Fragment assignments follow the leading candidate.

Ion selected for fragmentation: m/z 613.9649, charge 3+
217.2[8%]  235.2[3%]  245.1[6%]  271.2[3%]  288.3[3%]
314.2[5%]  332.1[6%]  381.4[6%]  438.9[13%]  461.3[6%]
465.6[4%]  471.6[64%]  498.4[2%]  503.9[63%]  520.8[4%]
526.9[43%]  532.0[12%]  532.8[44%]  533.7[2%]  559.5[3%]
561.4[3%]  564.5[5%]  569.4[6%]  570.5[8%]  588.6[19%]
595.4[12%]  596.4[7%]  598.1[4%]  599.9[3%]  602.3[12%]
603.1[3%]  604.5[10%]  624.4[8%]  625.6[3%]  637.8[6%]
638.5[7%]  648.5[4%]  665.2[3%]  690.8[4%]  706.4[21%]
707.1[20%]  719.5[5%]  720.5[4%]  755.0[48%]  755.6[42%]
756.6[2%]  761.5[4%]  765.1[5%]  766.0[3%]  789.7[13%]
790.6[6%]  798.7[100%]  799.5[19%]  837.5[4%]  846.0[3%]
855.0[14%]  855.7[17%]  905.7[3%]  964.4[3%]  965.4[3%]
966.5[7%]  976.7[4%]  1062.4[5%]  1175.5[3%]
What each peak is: y4+ (461.3), y5+ (624.4), y6+ (761.5), y7++ (438.9), y9+ (1062.4), y9++ (532.0), y10+ (1175.5), y10++ (588.6), y11++ (637.8), y12++ (706.4), y12+++ (471.6), y13++ (755.0), y14++ (798.7), y14+++ (532.8), y15++ (855.0), y15+++ (570.5), b2+ (245.1), b3+ (332.1), b6+ (665.2), b9+ (964.4), b3-H2O+ (314.2), a2+ (217.2), y5+ isotope (625.6)
Likeliest peptide: MLSPHVLGEDHYNTAR
Probability correct: 99%
Mods: none | Calculated monoisotopic mass: 1838.8734 Da | Precursor error: -0.3 ppm | Cleavages seen: 11 of 15 | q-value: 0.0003 | Observed mass: 1838.873 Da | Residues the ladder does not order: G8-E9, N13-R16

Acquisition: The specimen is from Oryza sativa. Proteolysis: trypsin. The instrument used was LTQ Orbitrap. Low-resolution MS/MS; allow 0.5 m/z on fragment masses.